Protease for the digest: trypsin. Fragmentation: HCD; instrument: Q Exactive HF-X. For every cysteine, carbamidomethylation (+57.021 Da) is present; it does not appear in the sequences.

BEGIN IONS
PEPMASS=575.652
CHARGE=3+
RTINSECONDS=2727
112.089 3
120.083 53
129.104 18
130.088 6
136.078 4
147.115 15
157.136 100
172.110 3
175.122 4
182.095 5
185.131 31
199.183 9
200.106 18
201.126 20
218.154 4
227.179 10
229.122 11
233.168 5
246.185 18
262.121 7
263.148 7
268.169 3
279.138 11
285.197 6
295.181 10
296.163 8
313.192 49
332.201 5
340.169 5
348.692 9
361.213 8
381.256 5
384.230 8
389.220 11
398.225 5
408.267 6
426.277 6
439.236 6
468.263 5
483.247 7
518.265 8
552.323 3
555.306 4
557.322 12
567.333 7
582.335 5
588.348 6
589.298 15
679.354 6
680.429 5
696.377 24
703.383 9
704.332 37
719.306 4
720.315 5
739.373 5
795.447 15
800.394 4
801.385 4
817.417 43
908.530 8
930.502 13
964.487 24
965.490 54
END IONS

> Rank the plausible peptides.
1) DIKPQNVLIDAEGNAK: almost certain, 99%

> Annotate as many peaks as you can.
| m/z | ion |
|---|---|
| 147.115 | y1 |
| 218.154 | y2 |
| 332.201 | y3 |
| 389.220 | y4 |
| 518.265 | y5 |
| 589.298 | y6 |
| 704.332 | y7 |
| 817.417 | y8 |
| 930.502 | y9 |
| 229.122 | b2 |
| 582.335 | b5 |
| 696.377 | b6 |
| 348.692 | b6 2+ |
| 795.447 | b7 |
| 398.225 | b7 2+ |
| 908.530 | b8 |
| 129.104 | y1-H2O |
| 130.088 | y1-NH3 |
| 800.394 | y8-NH3 |
| 679.354 | b6-NH3 |
| 201.126 | a2 |
| 340.169 | int. PQN |
| 439.236 | int. PQNV |
| 468.263 | int. KPQN |
| 552.323 | int. PQNVL |

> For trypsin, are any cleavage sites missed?
No missed cleavages.

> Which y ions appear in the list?
y1, y2, y3, y4, y5, y6, y7, y8 and y9.

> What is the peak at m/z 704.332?
At m/z 704.332 the ion is y7, which denotes the last 7 residues (DAEGNAK), charge 1+.